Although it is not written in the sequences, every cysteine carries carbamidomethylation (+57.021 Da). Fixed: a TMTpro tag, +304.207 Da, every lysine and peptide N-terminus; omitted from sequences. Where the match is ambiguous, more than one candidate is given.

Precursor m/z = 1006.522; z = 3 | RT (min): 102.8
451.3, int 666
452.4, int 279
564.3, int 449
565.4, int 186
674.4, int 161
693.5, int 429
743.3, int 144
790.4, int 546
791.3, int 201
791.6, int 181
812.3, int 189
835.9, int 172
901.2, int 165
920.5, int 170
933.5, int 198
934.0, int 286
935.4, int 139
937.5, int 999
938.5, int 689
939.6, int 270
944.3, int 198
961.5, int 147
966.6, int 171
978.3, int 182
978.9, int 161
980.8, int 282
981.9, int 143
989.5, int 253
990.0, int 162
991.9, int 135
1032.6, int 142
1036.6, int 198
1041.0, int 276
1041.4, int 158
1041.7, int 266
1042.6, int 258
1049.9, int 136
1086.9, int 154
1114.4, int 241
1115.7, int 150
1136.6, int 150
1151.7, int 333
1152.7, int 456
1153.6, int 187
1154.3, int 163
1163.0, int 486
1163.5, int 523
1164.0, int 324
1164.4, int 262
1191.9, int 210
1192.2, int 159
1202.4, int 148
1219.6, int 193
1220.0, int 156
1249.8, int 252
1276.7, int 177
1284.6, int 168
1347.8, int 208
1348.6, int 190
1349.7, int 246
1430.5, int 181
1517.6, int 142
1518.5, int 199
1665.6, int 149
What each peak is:
y_1 +K 451.3
y_2 +L 564.3
y_3 +E 693.5
y_5 +NL 920.5
y_7 +TD 1136.6
y_11 2+ 835.9
y_13 2+ +VV 935.4
y_16 2+ +FPD 1114.4
b_5 790.4
b_6 +F 937.5
b_10 1347.8
b_10 2+ 674.4
b_15 2+ 991.9
b_18 2+ +DNL 1163.5
b_20 2+ +EL 1284.6
y_1 iso1 452.4
y_2 iso1 565.4
b_5 iso1 791.3
b_6 iso1 938.5
b_10 iso1 1348.6
Best candidate: DVSALFPDVVN(+0.98)CMQTDNLELK [leaning, 80%]; else DVSALFPDVVNCMQ(+0.98)TDNLELK [doubtful, 10%]
Positional isomers that this scan does not fully resolve.
Source protein: AP-1 complex subunit beta-1 (AP1B1, Q10567)
Protein positions: 46-66
Taxon: Homo sapiens
Measured neutral mass: 3016.544 Da

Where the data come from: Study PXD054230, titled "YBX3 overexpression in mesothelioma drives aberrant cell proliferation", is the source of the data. The sample was taken from Homo sapiens. Experimental condition: material: cultured cells; mixed conditions: mesothelioma patient-derived cell lines 7T, 8T, 13T and healthy primary control cells. Cleaved with trypsin. Spectra were acquired by CID fragmentation; the instrument was Orbitrap Fusion Lumos. The fragment scans are low resolution (about ±0.5 m/z).